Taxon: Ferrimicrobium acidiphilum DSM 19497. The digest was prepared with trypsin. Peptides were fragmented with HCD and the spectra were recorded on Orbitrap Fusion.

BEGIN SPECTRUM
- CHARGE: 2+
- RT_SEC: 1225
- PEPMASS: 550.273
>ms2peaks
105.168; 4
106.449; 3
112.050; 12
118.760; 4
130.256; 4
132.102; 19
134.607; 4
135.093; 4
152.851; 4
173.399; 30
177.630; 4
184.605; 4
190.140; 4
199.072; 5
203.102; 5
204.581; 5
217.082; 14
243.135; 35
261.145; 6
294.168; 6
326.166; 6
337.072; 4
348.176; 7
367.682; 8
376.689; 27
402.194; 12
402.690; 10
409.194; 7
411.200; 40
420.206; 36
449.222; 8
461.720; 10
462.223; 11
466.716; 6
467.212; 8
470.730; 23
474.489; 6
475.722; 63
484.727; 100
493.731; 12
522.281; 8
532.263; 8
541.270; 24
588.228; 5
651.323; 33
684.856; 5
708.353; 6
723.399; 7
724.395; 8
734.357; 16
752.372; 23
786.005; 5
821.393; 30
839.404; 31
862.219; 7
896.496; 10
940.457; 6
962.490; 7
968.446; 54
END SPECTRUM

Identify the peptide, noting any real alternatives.
1. HRDLETSEL [99%]

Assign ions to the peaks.
132.102 y1
261.145 y2
348.176 y3
449.222 y4
962.490 y8
294.168 b2
409.194 b3
522.281 b4
651.323 b5
326.166 b5++
752.372 b6
376.689 b6++
839.404 b7
420.206 b7++
968.446 b8
484.727 b8++
243.135 y2-H2O
734.357 b6-H2O
367.682 b6-H2O++
821.393 b7-H2O
411.200 b7-H2O++
475.722 b8-H2O++
940.457 a8
541.270 precursor-H2O++
199.072 internal-SE-H2O
217.082 internal-SE

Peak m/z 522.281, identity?
Assignment for m/z 522.281: b4, i.e. the first 4 residues (HRDL), charge 1+.

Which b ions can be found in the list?
b2, b3, b4, b5, b6, b7 and b8.

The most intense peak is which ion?
The m/z 484.727 peak is b8++, meaning the first 8 residues (HRDLETSE), charge 2+.

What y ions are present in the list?
y1, y2, y3, y4 and y8.